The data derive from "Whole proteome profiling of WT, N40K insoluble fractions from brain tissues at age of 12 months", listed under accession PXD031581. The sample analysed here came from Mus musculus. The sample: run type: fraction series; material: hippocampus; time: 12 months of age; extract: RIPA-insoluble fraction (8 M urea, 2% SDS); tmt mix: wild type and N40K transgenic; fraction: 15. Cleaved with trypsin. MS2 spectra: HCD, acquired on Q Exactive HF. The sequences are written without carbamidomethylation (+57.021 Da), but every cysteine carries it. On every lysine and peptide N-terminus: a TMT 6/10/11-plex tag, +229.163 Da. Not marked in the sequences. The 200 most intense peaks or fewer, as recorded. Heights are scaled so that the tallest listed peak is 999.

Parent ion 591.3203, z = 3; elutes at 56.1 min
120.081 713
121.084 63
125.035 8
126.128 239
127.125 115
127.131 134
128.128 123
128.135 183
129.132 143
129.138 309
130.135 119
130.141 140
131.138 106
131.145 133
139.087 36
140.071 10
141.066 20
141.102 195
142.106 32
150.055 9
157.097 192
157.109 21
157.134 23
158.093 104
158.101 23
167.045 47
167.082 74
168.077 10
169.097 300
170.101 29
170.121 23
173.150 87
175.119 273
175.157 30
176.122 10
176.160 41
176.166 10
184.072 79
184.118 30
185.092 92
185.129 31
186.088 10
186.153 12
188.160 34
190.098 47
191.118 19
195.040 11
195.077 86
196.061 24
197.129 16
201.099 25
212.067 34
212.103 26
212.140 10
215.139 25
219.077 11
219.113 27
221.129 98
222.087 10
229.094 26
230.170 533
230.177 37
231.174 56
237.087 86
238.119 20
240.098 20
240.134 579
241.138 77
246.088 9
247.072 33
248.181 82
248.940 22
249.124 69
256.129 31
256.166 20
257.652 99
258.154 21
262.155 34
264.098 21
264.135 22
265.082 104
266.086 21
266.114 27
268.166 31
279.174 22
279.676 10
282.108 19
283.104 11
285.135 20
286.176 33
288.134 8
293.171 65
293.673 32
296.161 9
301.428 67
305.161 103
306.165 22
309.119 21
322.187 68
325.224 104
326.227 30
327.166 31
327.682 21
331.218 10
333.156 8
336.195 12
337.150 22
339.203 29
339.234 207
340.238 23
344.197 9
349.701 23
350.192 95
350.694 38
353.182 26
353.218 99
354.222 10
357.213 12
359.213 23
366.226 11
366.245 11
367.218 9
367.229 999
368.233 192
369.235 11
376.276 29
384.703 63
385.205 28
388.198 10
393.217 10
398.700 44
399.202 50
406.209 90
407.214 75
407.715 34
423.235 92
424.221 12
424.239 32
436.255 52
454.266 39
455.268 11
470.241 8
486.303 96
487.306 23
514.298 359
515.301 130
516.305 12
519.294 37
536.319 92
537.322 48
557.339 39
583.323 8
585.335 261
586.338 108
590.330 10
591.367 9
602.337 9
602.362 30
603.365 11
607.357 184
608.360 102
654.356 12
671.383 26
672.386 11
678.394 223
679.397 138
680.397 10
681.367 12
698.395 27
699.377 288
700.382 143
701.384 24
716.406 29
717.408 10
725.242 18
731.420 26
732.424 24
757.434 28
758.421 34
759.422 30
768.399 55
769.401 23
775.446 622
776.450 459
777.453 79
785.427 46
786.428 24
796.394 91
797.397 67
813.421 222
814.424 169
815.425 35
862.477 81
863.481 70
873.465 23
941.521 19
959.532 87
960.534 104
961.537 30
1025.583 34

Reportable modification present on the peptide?
Nope.

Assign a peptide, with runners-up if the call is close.
HFANNPSPAALTFR, probability 99%

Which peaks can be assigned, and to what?
367.229  b1
120.081  imm(F)
775.446  y7
240.134  internal PAA
230.170  intact tag
776.450  y7 iso1
514.298  b2
129.138  reporter
169.097  internal PA
699.377  b4
175.119  y1
585.335  b3
126.128  reporter
678.394  y6
813.421  b5
339.234  a1
141.102  internal PA-28
368.233  b1 iso1
157.097  internal PS-28
607.357  y5
128.135  reporter
814.424  b5 iso1
129.132  reporter
700.382  b4 iso1
130.141  reporter
679.397  y6 iso1
127.131  reporter
131.145  reporter
515.301  b2 iso1
128.128  reporter
130.135  reporter
127.125  reporter
586.338  b3 iso1
131.138  reporter
158.093  y1-17
960.534  y9 iso1
305.161  y2-17
608.360  y5 iso1
257.652  b2^2
353.218  internal PAAL
221.129  internal TF-28
486.303  a2
350.192  b4^2
185.092  internal PS
423.235  y3
536.319  y4
796.394  b5-17
406.209  y3-17
959.532  y9
862.477  y8
777.453  y7 iso2
241.138  internal PAA iso1
167.082  internal PS-18
863.481  y8 iso1
249.124  internal TF
322.187  y2
797.397  b5-17 iso1
293.171  b3^2
121.084  imm(F) iso1
231.174  intact tag iso1
537.322  y4 iso1
785.427  a5
398.700  b5-17^2
454.266  internal PAALT
557.339  a3
350.694  b4^2 iso1
519.294  y4-17
815.425  b5 iso2
758.421  y7-17
286.176  internal ALT
293.673  b3^2 iso1
424.239  y3 iso1
142.106  internal PA-28 iso1
256.129  internal SPA
268.166  internal ALT-18
327.166  internal SPAA
185.129  internal AL
961.537  y9 iso2
759.422  y7-17 iso1
184.118  b1^2
170.101  internal PA iso1
757.434  y7-18
219.113  internal FA
353.182  internal PSPA
671.383  a4
229.094  internal NN
212.103  internal NP
201.099  internal NN-28
215.139  internal LT
701.384  b4 iso2
786.428  a5 iso1
157.134  internal AL-28
487.306  a2 iso1
340.238  a1 iso1
306.165  y2-17 iso1
157.109  y1-18
258.154  b2^2 iso1
256.166  internal AAL
238.119  internal SPA-18
941.521  y9-18
191.118  internal FA-28
197.129  internal LT-18
681.367  b4-18
424.221  internal PSPAA
357.213  internal AALT
516.305  b2 iso2
672.386  a4 iso1
455.268  internal PAALT iso1
369.235  b1 iso2
680.397  y6 iso2
176.122  y1 iso1
354.222  internal PAAL iso1
186.088  internal AN
333.156  internal FAN

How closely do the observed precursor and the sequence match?
The calculated m/z equals 591.3196; accordingly, the error equals +1.3 ppm.

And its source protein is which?
SH3-containing GRB2-like protein 3-interacting protein 1 (Sgip1, Q8VD37), residues 579 to 592.

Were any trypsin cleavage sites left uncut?
No.

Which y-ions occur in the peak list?
y1, y2, y3, y4, y5, y6, y7, y8 and y9.